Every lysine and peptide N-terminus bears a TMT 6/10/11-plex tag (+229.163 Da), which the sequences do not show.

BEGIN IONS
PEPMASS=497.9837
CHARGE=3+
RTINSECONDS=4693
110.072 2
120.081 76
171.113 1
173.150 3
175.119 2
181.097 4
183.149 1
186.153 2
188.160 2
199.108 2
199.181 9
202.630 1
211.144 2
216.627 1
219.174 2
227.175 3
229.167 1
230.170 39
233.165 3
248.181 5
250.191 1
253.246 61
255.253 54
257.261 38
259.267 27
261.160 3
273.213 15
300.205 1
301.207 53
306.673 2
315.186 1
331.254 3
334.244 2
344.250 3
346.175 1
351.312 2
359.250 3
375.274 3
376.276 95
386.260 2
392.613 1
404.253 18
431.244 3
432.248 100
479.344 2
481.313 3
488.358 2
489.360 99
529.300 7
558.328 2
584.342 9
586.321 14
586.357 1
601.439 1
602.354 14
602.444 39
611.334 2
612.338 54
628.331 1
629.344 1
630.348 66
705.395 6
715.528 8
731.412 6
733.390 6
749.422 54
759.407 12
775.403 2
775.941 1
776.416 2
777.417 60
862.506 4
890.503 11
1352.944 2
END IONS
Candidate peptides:
1. AMPTFLLLK, probability 75%
2. AMPTFILIK, probability 25%
Labelled peaks under the best match: {"376.276": "y1", "489.360": "y2", "602.444": "y3", "715.528": "y4", "301.207": "b1", "432.248": "b2", "529.300": "b3", "630.348": "b4", "777.417": "b5", "890.503": "b6", "359.250": "y1-NH3", "612.338": "b4-H2O", "759.407": "b5-H2O", "273.213": "a1", "404.253": "a2", "602.354": "a4", "749.422": "a5", "862.506": "a6", "171.113": "internal PT-CO", "181.097": "internal PT-H2O", "199.108": "internal PT", "199.181": "internal LL-CO", "227.175": "internal LL", "233.165": "internal FL-CO", "261.160": "internal FL", "346.175": "internal PTF", "120.081": "F immonium", "230.170": "whole tag"}

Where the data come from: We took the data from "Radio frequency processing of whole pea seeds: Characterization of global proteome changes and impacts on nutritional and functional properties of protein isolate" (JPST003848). The analysed material came from Lathyrus oleraceus subsp. oleraceus. Enzyme: trypsin. MS instrument: Q Exactive.